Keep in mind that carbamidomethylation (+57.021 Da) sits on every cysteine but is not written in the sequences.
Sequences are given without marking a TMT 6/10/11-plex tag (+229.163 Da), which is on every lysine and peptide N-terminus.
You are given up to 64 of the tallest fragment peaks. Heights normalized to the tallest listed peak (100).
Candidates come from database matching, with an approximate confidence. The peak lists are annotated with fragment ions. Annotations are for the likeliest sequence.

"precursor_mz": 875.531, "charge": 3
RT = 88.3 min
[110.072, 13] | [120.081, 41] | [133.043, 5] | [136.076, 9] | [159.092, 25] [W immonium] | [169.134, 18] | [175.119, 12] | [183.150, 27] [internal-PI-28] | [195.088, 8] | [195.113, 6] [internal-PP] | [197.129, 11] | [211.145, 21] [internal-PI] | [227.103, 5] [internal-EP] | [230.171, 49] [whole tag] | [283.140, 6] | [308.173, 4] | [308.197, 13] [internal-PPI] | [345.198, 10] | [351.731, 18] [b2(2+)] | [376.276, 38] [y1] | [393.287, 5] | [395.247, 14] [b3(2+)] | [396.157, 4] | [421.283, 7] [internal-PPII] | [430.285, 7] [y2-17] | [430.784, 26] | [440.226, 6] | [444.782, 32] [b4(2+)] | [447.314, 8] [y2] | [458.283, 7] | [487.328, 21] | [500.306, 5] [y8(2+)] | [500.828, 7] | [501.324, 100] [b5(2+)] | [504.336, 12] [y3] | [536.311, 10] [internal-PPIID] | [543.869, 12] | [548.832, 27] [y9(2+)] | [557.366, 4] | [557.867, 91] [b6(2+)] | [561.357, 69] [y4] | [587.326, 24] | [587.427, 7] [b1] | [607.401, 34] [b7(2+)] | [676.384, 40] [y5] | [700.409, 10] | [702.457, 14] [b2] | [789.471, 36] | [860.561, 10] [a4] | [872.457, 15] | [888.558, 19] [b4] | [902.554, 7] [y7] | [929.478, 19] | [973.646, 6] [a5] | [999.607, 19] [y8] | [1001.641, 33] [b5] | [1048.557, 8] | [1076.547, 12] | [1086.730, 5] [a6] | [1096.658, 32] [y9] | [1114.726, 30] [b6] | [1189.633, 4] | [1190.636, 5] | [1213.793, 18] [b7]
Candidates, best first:
1. KDSVLLVWEPPIIDGGAK (confidence 99%)
Calculated monoisotopic mass: 2623.5558 Da
Matched intensity: 70%
Bond coverage: 15 of 17
Source protein: Titin (Ttn, A2ASS6)
Protein positions: 25918-25935
Taxon: Mus musculus
Precursor neutral mass: 2623.571 Da

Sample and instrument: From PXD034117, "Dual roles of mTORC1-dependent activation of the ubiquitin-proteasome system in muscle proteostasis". The sample comes from Mus musculus. Digested with trypsin. The instrument used was Q Exactive HF.